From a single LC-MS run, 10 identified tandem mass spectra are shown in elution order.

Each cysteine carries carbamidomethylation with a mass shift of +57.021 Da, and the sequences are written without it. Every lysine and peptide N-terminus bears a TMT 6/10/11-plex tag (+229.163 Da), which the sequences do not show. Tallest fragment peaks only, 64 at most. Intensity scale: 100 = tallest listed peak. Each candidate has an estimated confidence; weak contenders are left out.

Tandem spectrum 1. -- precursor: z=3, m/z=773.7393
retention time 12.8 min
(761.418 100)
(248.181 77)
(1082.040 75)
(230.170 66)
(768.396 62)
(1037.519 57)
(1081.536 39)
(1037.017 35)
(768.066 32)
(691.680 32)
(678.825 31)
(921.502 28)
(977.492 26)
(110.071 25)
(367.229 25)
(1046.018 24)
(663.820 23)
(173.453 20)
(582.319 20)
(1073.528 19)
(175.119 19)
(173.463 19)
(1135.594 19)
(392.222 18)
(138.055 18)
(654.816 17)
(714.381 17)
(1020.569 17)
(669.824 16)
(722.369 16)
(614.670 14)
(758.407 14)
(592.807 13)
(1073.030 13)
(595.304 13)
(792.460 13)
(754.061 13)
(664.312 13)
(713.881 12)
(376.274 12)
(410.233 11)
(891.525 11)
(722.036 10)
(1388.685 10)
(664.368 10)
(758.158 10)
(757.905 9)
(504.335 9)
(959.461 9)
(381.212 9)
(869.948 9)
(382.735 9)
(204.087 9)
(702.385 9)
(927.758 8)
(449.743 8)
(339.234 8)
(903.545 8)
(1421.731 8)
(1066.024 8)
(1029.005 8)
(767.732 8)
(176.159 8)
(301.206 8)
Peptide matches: {"HTNPIVEN[+0.9840]GQTHPCQK": "near certain"}
Elemental formula: C93[13C]8H161N27[15N]2O31S; Monoisotopic mass: 2318.1843 Da; Explained intensity: 36%; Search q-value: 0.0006; From protein: Transportin-3 (TNPO3, Q9Y5L0); Observed mass: 2318.196 Da; Order not fixed by the main ion series: T2-N3, P4-I5, G9-T11
Annotation:
mz,ion
376.274,y1
504.335,y2
664.368,y3
761.418,y4
381.212,y4++
449.743,y5++
592.807,y8++
367.229,b1
582.319,b3
792.460,b5
891.525,b6
1020.569,b7
1135.594,b8
1421.731,b11
339.234,a1
767.732,parent-H2O+++
768.066,parent-NH3+++
110.071,imm H
230.170,whole tag
768.396,parent-NH3+++ 13C

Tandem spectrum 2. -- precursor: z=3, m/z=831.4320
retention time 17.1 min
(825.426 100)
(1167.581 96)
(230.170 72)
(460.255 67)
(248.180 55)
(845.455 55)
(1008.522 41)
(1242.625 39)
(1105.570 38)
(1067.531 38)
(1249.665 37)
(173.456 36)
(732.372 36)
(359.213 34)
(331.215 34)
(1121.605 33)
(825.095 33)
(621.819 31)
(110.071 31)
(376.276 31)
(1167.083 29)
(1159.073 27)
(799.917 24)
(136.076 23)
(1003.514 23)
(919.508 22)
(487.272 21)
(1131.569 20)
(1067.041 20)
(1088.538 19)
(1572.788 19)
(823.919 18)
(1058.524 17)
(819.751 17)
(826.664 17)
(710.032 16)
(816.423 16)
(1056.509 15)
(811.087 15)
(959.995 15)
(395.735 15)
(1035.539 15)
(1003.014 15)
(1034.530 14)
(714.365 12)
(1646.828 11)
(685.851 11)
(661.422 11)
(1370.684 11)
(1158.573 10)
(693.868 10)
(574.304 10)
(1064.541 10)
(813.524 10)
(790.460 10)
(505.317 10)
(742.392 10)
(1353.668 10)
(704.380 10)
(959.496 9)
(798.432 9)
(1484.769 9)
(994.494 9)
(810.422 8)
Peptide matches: {"EQSGTIYLQHADEEREK picked at isotope +1": "near certain"}
Elemental formula: C101[13C]8H173N27[15N]2O37; Monoisotopic mass: 2490.2756 Da; Explained intensity: 70%; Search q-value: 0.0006; From protein: Nuclear pore glycoprotein p62 (NUP62, P37198); Observed mass: 2491.274 Da (M+1 peak); Order not fixed by the main ion series: G4-T5
Annotation:
mz,ion
376.276,y1
505.317,y2
661.422,y3
331.215,y3++
790.460,y4
395.735,y4++
919.508,y5
460.255,y5++
1034.530,y6
1105.570,y7
1242.625,y8
621.819,y8++
1370.684,y9
685.851,y9++
742.392,y10++
1646.828,y11
823.919,y11++
959.496,y14++
1003.014,y15++
1067.041,y16++
359.213,b1
487.272,b2
574.304,b3
732.372,b5
845.455,b6
1008.522,b7
1121.605,b8
1249.665,b9
693.868,b10++
1572.788,b12
1058.524,b16++
1088.538,y7-NH3
1353.668,y9-NH3
994.494,y15-NH3++
714.365,b5-H2O
704.380,a5
825.095,parent-H2O+++
825.426,parent-NH3+++
110.071,imm H
136.076,imm Y
230.170,whole tag
959.995,y14++ 13C
1003.514,y15++ 13C
1035.539,y6 13C

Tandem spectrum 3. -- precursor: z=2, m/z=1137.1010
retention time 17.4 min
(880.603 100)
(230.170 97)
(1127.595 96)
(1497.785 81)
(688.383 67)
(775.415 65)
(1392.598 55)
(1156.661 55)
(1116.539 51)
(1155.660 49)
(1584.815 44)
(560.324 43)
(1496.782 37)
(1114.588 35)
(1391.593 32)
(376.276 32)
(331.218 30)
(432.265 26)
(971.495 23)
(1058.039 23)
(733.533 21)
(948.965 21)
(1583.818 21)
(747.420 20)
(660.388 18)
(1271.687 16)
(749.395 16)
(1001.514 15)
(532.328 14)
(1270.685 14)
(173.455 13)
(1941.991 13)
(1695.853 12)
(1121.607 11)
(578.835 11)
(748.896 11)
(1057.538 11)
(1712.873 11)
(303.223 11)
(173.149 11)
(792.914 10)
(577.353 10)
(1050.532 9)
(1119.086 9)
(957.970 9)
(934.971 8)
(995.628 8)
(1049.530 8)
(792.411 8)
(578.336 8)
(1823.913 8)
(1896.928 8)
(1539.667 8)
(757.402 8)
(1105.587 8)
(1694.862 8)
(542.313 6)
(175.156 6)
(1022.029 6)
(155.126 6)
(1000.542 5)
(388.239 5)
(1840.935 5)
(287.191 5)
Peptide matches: {"TTQQSPEDCDFKK picked at isotope +2": "near certain"}
Elemental formula: C89[13C]12H162N21[15N]3O32S; Monoisotopic mass: 2270.1821 Da; Explained intensity: 78%; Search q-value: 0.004; From protein: Cathelicidin antimicrobial peptide (CAMP, P49913); Observed mass: 2272.187 Da (M+2 peak); Order not fixed by the main ion series: P6-E7
Annotation:
mz,ion
376.276,y1
733.533,y2
880.603,y3
995.628,y4
1155.660,y5
1270.685,y6
1496.782,y8
748.896,y8++
1583.818,y9
792.411,y9++
331.218,b1
432.265,b2
560.324,b3
688.383,b4
775.415,b5
1001.514,b7
1116.539,b8
1391.593,b10
542.313,b3-H2O
757.402,b5-H2O
303.223,a1
532.328,a3
660.388,a4
747.420,a5
1127.595,parent-NH3++
230.170,whole tag
749.395,y8++ 13C
792.914,y9++ 13C
1156.661,y5 13C
1271.687,y6 13C
1392.598,b10 13C
1497.785,y8 13C
1584.815,y9 13C

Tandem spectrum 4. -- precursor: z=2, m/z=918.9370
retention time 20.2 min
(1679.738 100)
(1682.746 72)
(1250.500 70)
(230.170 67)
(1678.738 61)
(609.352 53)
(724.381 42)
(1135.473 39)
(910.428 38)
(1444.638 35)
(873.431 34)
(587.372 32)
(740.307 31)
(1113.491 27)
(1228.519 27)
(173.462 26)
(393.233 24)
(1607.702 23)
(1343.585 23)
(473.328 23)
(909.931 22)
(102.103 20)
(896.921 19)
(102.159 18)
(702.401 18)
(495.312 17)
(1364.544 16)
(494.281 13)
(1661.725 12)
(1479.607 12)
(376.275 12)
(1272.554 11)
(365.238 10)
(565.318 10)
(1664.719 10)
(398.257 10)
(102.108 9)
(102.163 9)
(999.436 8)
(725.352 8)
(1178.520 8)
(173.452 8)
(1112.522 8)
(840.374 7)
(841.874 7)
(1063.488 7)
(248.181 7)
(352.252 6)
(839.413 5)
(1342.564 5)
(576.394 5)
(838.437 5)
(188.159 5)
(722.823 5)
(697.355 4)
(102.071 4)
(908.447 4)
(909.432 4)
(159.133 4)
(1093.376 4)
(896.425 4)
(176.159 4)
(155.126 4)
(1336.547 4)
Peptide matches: {"YTACLCDDNPK plus a sodium ion in place of a proton (+21.982 Da), site not determined": "very likely"}
From protein: Prolactin-inducible protein (PIP, P12273); Observed mass: 1835.859 Da
Annotation:
mz,ion
376.275,y1
473.328,y2
587.372,y3
724.381,y4
839.413,y5
999.436,y6
1112.522,y7
1272.554,y8
1343.585,y9
1444.638,y10
722.823,y10++
393.233,b1
494.281,b2
565.318,b3
725.352,b4
838.437,b5
1113.491,b7
1250.500,b8
1364.544,b9
365.238,a1
697.355,a4
1336.547,a9
909.931,parent-H2O++
910.428,parent-NH3++
230.170,whole tag

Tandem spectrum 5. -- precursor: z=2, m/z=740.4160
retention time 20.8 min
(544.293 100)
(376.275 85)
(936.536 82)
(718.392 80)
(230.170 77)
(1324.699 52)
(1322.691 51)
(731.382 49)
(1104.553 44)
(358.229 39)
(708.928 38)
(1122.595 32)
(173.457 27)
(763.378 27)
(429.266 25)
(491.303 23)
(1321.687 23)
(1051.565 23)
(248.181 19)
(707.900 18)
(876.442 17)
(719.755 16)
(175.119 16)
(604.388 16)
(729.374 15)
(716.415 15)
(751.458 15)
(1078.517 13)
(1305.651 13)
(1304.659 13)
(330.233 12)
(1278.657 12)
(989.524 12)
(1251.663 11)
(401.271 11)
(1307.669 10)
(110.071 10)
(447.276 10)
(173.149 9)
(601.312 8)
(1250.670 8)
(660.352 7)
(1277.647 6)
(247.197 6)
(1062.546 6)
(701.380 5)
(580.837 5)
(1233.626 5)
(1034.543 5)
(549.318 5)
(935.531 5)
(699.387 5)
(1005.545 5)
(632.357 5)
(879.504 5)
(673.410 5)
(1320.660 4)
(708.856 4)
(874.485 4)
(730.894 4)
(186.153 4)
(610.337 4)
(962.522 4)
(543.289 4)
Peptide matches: {"QAN[+0.9840]GQFIDK": "near certain"}
Elemental formula: C60[13C]8H108N14[15N]2O20; Monoisotopic mass: 1478.8135 Da; Explained intensity: 50%; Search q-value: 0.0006; From protein: A-kinase anchor protein 4 (AKAP4, Q5JQC9); Observed mass: 1478.817 Da; Order not fixed by the main ion series: none
Annotation:
mz,ion
376.275,y1
491.303,y2
604.388,y3
751.458,y4
936.536,y6
1051.565,y7
1122.595,y8
358.229,b1
429.266,b2
544.293,b3
601.312,b4
729.374,b5
876.442,b6
989.524,b7
1104.553,b8
1034.543,y7-NH3
330.233,a1
401.271,a2
701.380,a5
230.170,whole tag

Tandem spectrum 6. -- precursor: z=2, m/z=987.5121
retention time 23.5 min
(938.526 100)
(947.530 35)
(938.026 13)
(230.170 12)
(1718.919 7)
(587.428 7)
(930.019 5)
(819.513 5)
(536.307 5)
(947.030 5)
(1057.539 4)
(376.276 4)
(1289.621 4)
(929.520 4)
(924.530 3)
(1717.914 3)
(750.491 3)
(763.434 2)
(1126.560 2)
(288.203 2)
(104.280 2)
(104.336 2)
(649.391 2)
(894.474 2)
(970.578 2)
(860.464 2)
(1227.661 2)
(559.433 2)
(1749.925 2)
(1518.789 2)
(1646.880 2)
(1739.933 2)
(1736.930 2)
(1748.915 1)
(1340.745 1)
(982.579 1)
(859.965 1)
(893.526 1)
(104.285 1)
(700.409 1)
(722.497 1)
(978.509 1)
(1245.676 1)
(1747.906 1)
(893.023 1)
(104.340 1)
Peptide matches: {"KYS[+79.9663]YMNICK": "near certain"}
Elemental formula: C77[13C]12H144N16[15N]3O24PS2; Monoisotopic mass: 1973.0124 Da; Explained intensity: 61%; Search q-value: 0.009; From protein: Outer dense fiber protein 1 (ODF1, Q14990); Observed mass: 1973.010 Da; Order not fixed by the main ion series: none
Annotation:
mz,ion
376.276,y1
536.307,y2
649.391,y3
763.434,y4
894.474,y5
1057.539,y6
587.428,b1
750.491,b2
1126.560,y7-H3PO4
1289.621,y8-H3PO4
819.513,b3-H3PO4
982.579,b4-H3PO4
1227.661,b6-H3PO4
1340.745,b7-H3PO4
559.433,a1
722.497,a2
938.526,parent-H3PO4++
978.509,parent-H2O++
230.170,whole tag

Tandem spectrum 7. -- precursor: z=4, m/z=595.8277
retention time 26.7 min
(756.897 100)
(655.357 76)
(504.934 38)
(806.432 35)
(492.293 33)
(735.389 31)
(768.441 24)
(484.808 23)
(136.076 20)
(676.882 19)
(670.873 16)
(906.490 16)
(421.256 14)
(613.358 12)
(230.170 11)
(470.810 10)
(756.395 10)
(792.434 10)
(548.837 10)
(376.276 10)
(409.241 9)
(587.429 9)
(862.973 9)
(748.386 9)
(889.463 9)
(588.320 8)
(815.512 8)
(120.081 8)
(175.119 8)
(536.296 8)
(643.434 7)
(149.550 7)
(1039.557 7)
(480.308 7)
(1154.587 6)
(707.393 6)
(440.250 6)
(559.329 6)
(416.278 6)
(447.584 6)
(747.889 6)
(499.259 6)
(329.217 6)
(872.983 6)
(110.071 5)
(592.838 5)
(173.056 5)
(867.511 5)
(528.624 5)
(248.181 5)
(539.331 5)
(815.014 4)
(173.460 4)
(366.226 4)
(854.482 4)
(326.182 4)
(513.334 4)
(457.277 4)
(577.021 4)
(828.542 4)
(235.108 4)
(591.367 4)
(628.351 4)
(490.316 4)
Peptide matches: {"KPFHQEN[+0.9840]GDVIYAFVR picked at isotope +1": "very likely"}
Elemental formula: C105[13C]8H169N25[15N]2O29; Monoisotopic mass: 2378.2789 Da; Explained intensity: 67%; From protein: Disintegrin and metalloproteinase domain-containing protein 32 (ADAM32, Q8TC27); Observed mass: 2379.282 Da (M+1 peak); Order not fixed by the main ion series: P2-F3, G8-D9, F14-V15
Annotation:
mz,ion
175.119,y1
421.256,y3
492.293,y4
655.357,y5
768.441,y6
867.511,y7
1039.557,y9
1154.587,y10
587.429,b1
416.278,b3++
484.808,b4++
548.837,b5++
366.226,b5+++
613.358,b6++
409.241,b6+++
670.873,b7++
447.584,b7+++
756.897,b9++
504.934,b9+++
806.432,b10++
862.973,b11++
747.889,b9-H2O++
748.386,b9-NH3++
173.056,internal N[+0.9840]G
235.108,internal YA
110.071,imm H
120.081,imm F
136.076,imm Y
230.170,whole tag

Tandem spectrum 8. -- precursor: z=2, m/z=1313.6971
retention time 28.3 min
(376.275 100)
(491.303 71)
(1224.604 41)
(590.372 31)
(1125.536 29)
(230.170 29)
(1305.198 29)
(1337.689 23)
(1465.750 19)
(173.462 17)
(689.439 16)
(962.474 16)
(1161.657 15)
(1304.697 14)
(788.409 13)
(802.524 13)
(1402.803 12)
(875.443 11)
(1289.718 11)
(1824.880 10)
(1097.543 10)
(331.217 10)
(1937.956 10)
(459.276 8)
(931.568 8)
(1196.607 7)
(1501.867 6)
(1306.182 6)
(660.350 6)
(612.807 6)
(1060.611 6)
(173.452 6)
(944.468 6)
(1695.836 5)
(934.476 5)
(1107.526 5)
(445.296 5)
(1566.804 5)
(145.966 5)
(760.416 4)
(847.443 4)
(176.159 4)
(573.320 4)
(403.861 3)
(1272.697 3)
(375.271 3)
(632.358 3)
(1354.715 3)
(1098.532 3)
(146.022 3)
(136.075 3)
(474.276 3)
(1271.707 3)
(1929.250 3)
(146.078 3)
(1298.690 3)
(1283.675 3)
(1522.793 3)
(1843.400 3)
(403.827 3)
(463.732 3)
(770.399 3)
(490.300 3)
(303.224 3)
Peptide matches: {"TQGGSQSSYVLQTEELVVN[+0.9840]K": "near certain"}
Elemental formula: C108[13C]8H190N26[15N]2O40; Monoisotopic mass: 2625.3903 Da; Explained intensity: 88%; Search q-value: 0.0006; From protein: Semenogelin-2 (SEMG2, Q02383); Observed mass: 2625.380 Da; Order not fixed by the main ion series: none
Annotation:
mz,ion
376.275,y1
491.303,y2
590.372,y3
689.439,y4
802.524,y5
931.568,y6
1060.611,y7
1161.657,y8
1289.718,y9
1402.803,y10
1501.867,y11
331.217,b1
459.276,b2
573.320,b4
660.350,b5
788.409,b6
875.443,b7
962.474,b8
1125.536,b9
1224.604,b10
1337.689,b11
1465.750,b12
1566.804,b13
1695.836,b14
1824.880,b15
1937.956,b16
474.276,y2-NH3
1271.707,y9-H2O
1272.697,y9-NH3
770.399,b6-H2O
944.468,b8-H2O
1107.526,b9-H2O
303.224,a1
632.358,a5
760.416,a6
847.443,a7
934.476,a8
1097.543,a9
1196.607,a10
1304.697,parent-H2O++
1305.198,parent-NH3++
136.075,imm Y
230.170,whole tag

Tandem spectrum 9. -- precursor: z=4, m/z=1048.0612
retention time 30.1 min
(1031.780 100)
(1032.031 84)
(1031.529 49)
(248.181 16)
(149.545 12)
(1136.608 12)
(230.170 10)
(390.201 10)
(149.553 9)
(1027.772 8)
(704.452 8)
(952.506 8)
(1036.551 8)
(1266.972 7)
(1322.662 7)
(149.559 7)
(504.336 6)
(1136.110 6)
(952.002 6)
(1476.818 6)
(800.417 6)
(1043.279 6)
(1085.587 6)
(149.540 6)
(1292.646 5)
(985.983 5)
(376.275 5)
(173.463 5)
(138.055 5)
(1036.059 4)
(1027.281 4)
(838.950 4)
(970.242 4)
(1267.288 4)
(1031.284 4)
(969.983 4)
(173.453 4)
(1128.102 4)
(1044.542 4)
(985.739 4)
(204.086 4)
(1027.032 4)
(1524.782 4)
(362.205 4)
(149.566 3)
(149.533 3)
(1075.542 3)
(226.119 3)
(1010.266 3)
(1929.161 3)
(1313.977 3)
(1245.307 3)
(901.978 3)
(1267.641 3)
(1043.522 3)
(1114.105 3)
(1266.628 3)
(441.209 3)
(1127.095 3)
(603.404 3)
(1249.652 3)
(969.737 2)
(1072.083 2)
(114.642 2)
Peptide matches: {"FFNEVFKDSTQTPAVTPQSQPATTDSTVTVQK picked at isotope +2": "very likely"}
Elemental formula: C178[13C]12H299N42[15N]3O60; Monoisotopic mass: 4186.2043 Da; Explained intensity: 16%; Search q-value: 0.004; From protein: Carnitine O-palmitoyltransferase 2, mitochondrial (CPT2, P23786); Observed mass: 4188.216 Da (M+2 peak); Order not fixed by the main ion series: F1-T12, P13-A14, P17-Q20, P21-V28
Annotation:
mz,ion
376.275,y1
504.336,y2
603.404,y3
704.452,y4
1476.818,y12
952.002,b12++
1036.059,b14++
1085.587,b15++
1136.110,b16++
901.978,y15-NH3++
1127.095,b16-H2O++
230.170,whole tag
952.506,b12++ 13C
1136.608,b16++ 13C

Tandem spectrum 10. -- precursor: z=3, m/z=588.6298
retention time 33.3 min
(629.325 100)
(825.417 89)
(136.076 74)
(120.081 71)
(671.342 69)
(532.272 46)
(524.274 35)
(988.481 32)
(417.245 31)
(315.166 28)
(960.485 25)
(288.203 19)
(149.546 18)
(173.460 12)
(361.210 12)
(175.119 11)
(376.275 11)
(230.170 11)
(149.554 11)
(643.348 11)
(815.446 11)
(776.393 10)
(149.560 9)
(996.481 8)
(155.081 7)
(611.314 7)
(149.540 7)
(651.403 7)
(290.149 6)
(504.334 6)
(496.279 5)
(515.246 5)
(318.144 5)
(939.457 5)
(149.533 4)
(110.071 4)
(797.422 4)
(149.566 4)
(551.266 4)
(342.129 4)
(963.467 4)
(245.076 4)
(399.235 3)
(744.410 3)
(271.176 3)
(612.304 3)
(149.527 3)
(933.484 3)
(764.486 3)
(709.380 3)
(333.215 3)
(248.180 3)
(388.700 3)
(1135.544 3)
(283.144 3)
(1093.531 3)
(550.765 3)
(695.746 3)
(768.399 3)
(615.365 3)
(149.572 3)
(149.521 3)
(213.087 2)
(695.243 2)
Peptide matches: {"MYFPGYFPN[+0.9840]ELR": "near certain"}
Elemental formula: C82[13C]4H119N16[15N]O21S; Monoisotopic mass: 1762.8592 Da; Explained intensity: 83%; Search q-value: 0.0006; From protein: Izumo sperm-egg fusion protein 4 (IZUMO4, Q1ZYL8); Observed mass: 1762.868 Da; Order not fixed by the main ion series: none
Annotation:
mz,ion
175.119,y1
288.203,y2
417.245,y3
532.272,y4
629.325,y5
315.166,y5++
776.393,y6
388.700,y6++
939.457,y7
996.481,y8
1093.531,y9
361.210,b1
524.274,b2
671.342,b3
768.399,b4
825.417,b5
988.481,b6
1135.544,b7
271.176,y2-NH3
399.235,y3-H2O
515.246,y4-NH3
611.314,y5-H2O
612.304,y5-NH3
333.215,a1
496.279,a2
643.348,a3
797.422,a5
960.485,a6
155.081,internal PG
213.087,internal PN[+0.9840]
245.076,internal N[+0.9840]E
318.144,internal PGY
342.129,internal PN[+0.9840]E
120.081,imm F
136.076,imm Y
230.170,whole tag

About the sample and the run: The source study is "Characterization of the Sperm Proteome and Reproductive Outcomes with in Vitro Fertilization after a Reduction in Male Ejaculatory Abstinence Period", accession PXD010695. The sample originates from Homo sapiens. The sample: material: sperm from semen; clinical group: normal. The digest was prepared with trypsin. Spectra were recorded on Orbitrap Fusion using HCD fragmentation.